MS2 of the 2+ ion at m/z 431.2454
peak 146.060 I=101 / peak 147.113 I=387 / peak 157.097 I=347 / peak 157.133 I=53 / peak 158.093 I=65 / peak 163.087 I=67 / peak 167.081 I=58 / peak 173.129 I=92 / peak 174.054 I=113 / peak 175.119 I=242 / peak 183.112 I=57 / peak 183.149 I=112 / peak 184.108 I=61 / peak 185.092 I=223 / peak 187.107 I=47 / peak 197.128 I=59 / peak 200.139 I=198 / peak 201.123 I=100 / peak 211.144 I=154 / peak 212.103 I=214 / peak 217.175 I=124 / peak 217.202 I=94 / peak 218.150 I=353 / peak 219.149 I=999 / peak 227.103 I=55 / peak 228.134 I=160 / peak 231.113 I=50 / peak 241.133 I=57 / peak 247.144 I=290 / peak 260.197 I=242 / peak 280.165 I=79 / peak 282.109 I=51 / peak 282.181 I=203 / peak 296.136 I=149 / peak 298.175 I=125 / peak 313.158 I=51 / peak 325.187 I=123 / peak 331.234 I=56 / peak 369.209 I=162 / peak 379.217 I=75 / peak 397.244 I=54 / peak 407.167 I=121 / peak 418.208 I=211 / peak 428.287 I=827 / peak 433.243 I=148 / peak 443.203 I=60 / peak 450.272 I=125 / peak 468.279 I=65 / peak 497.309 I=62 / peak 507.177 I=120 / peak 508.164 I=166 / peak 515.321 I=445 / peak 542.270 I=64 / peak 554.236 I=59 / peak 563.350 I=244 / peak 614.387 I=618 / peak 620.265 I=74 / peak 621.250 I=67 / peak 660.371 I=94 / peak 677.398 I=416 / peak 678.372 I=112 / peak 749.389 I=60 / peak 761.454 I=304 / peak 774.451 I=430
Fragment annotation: [(147.113, "y1 +K"), (260.197, "y2 +L"), (450.272, "y3 +W(kyn)"), (563.350, "y4 +L"), (282.181, "y4^2"), (677.398, "y5 +N"), (774.451, "y6 +P"), (185.092, "b2 +SP"), (433.243, "y3-NH3"), (660.371, "y5-NH3"), (379.217, "y6-NH3^2"), (167.081, "b2-H2O"), (282.109, "b3-NH3"), (157.097, "a2"), (325.187, "internal PNL"), (418.208, "internal NLW(kyn)")]
Candidates, best first:
- SPNLW(kyn)LK (probable, 90%)
PTMs: oxidation to kynurenine on W5
Molecular formula: C40H64N10O11
Monoisotopic mass: 860.4756 Da
Bond coverage: 6 of 6
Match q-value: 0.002
Source protein: DNA-dependent protein kinase catalytic subunit (PRKDC, P78527)
Protein positions: 1203-1209
Precursor neutral mass: 860.476 Da

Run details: The sample was prepared from Homo sapiens. The sample: material: cells; extract: streptavidin pull-down of biotinylated proteins. Protease used: trypsin. What were the spectra measured on? Q Exactive HF. Charge deconvolution was applied to those fragments whose charge was readable.